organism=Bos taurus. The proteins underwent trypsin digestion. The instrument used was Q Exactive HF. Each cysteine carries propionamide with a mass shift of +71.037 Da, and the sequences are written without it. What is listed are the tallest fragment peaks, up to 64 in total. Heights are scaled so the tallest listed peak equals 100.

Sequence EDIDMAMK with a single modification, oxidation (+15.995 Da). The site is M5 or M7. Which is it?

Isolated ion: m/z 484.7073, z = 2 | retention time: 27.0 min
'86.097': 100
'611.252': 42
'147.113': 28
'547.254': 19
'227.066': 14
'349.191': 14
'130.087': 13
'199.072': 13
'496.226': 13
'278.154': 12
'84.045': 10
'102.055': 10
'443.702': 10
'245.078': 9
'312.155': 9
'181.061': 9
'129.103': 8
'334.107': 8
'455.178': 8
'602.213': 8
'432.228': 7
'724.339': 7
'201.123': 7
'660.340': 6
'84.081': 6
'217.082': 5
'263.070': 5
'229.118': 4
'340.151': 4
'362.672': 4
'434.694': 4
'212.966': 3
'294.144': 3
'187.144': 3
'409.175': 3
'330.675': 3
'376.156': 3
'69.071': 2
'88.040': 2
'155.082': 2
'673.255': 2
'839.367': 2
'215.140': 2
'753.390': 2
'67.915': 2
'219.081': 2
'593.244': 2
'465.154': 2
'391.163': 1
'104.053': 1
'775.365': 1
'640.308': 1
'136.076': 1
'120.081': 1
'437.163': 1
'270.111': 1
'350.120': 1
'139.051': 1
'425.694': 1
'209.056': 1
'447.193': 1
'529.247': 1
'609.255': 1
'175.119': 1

The site is M5, that is, EDIDM[+15.9949]AMK. Agreement with y2+ at 278.154 and y3+ at 349.191 is found for M5 but not for M7.

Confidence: 0.99
Peak labels:
mz,ion
84.045,E-H2O immonium
84.081,K-NH3 immonium
86.097,L/I immonium
88.040,D immonium
102.055,a1+
104.053,M immonium
129.103,y1-H2O+
130.087,y1-NH3+
147.113,y1+
201.123,internal DI-CO
217.082,a2+
219.081,internal M[+15.9949]A
227.066,b2-H2O+
229.118,internal DI
245.078,b2+
263.070,internal DM[+15.9949]
278.154,y2+
330.675,y6-CH4SO++
334.107,internal DM[+15.9949]A
340.151,b3-H2O+
349.191,y3+
350.120,internal M[+15.9949]AM
362.672,y6++
376.156,internal IDM[+15.9949]
432.228,y4-CH4SO+
447.193,internal IDM[+15.9949]A
455.178,b4-H2O+
496.226,y4+
547.254,y5-CH4SO+
593.244,y5-H2O+
602.213,b5-H2O+
611.252,y5+
660.340,y6-CH4SO+
673.255,b6-H2O+
724.339,y6+
775.365,y7-CH4SO+
839.367,y7+